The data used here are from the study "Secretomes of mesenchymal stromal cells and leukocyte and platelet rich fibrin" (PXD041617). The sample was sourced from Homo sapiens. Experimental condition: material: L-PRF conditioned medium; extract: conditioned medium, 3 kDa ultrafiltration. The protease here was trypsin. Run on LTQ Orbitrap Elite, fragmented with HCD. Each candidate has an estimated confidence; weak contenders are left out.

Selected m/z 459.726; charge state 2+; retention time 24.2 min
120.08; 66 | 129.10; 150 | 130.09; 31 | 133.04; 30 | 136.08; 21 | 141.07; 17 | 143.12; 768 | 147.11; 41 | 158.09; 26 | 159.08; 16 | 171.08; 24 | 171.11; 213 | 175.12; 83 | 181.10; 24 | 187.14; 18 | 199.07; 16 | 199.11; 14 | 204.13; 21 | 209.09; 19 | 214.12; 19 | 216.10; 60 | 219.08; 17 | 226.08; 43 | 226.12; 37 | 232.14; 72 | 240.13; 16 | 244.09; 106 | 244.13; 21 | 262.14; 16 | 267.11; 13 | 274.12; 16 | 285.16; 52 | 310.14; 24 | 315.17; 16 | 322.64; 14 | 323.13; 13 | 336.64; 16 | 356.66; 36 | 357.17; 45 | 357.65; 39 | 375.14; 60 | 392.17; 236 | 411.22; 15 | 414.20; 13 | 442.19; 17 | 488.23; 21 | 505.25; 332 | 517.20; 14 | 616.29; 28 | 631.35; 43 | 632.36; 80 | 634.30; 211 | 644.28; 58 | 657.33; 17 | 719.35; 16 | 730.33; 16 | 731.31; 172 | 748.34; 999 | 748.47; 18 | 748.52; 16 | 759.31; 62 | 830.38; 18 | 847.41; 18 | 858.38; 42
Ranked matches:
1. AVNELC(+57.02)GR: 99%
Modified residues: carbamidomethylation on C6
Elemental formula: C36H63N13O13S
Share of listed intensity explained: 76%
Bonds covered: 7 of 7
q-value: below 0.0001
From protein: Zyxin (ZYX, Q15942)
Organism: Homo sapiens
Precursor neutral mass: 917.437 Da
Assigned peaks:
120.08; 66 ? | 129.10; 150 ? | 130.09; 31 ? | 133.04; 30 immonium C(cam) | 136.08; 21 ? | 141.07; 17 ? | 143.12; 768 a(2) | 147.11; 41 ? | 158.09; 26 y(1)-17 | 159.08; 16 ? | 171.08; 24 ? | 171.11; 213 b(2) | 175.12; 83 y(1) | 181.10; 24 ? | 187.14; 18 ? | 199.07; 16 ? | 199.11; 14 ? | 204.13; 21 ? | 209.09; 19 ? | 214.12; 19 VN internal | 216.10; 60 NE-28 internal | 219.08; 17 ? | 226.08; 43 NE-18 internal | 226.12; 37 ? | 232.14; 72 y(2) | 240.13; 16 ? | 244.09; 106 NE internal | 244.13; 21 ? | 262.14; 16 ? | 267.11; 13 ? | 274.12; 16 LC(+57.02) internal | 285.16; 52 b(3) | 310.14; 24 ? | 315.17; 16 ? | 322.64; 14 ? | 323.13; 13 ? | 336.64; 16 ? | 356.66; 36 ? | 357.17; 45 NEL internal | 357.65; 39 ? | 375.14; 60 y(3)-17 | 392.17; 236 y(3) | 411.22; 15 ? | 414.20; 13 b(4) | 442.19; 17 ? | 488.23; 21 y(4)-17 | 505.25; 332 y(4) | 517.20; 14 ? | 616.29; 28 y(5)-18 | 631.35; 43 ? | 632.36; 80 ? | 634.30; 211 y(5) | 644.28; 58 ? | 657.33; 17 ? | 719.35; 16 ? | 730.33; 16 y(6)-18 | 731.31; 172 y(6)-17 | 748.34; 999 y(6) | 748.47; 18 ? | 748.52; 16 ? | 759.31; 62 ? | 830.38; 18 y(7)-17 | 847.41; 18 y(7) | 858.38; 42 ?